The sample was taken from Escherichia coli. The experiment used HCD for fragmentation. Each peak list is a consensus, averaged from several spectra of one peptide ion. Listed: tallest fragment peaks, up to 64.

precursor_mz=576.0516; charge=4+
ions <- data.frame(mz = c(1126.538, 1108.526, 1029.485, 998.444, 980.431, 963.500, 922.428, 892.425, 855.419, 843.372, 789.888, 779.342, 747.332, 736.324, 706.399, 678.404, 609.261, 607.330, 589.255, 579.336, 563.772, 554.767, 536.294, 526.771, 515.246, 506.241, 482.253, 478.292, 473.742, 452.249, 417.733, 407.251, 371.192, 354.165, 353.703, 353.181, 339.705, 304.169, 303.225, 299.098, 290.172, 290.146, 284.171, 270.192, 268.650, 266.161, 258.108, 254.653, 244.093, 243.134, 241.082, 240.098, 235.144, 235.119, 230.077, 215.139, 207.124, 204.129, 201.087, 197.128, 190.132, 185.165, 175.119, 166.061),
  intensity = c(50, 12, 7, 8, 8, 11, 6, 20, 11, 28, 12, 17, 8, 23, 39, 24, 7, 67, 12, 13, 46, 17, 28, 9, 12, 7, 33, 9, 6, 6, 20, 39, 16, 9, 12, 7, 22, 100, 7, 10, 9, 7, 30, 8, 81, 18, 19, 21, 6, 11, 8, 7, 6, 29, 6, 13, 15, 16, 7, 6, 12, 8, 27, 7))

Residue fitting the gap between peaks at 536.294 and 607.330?
Observed difference: 71.036. Matching residue: alanine (A). Residue mass: 71.037.

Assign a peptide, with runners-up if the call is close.
RLHEAVQEIVPHLNEHDHK
Conf.: confident, 99%

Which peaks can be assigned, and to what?
| m/z | ion |
|---|---|
| 197.128 | int. VP |
| 201.087 | int. EA |
| 204.129 | b3++ |
| 207.124 | int. PH-CO |
| 215.139 | int. EI-CO |
| 235.119 | int. PH |
| 240.098 | int. QE-H2O |
| 243.134 | int. EI |
| 244.093 | int. NE |
| 258.108 | int. QE |
| 266.161 | y2-H2O |
| 268.650 | b4++ |
| 270.192 | b2 |
| 284.171 | y2 |
| 304.169 | b5++ |
| 353.181 | int. QEI-H2O |
| 353.703 | b6++ |
| 371.192 | int. QEI |
| 407.251 | b3 |
| 417.733 | b7++ |
| 473.742 | b8-NH3++ |
| 482.253 | b8++ |
| 506.241 | y8-H2O++ |
| 515.246 | y8++ |
| 536.294 | b4 |
| 554.767 | y9-H2O++ |
| 563.772 | y9++ |
| 579.336 | a5 |
| 607.330 | b5 |
| 678.404 | a6 |
| 706.399 | b6 |
| 779.342 | y6 |
| 789.888 | y13-NH3++ |
| 892.425 | y7 |
| 963.500 | b8 |
| 1029.485 | y8 |
| 1108.526 | y9-H2O |
| 1126.538 | y9 |

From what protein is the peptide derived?
Uncharacterized protein YdhS (ydhS, P77148), residues 355 to 373.

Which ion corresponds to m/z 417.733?
The peak at m/z 417.733 is assigned to b7++, which represents the first 7 residues (RLHEAVQ), charge 2+.

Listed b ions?
b2, b3, b4, b5, b6, b7 and b8.

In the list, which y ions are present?
y2, y6, y7, y8 and y9.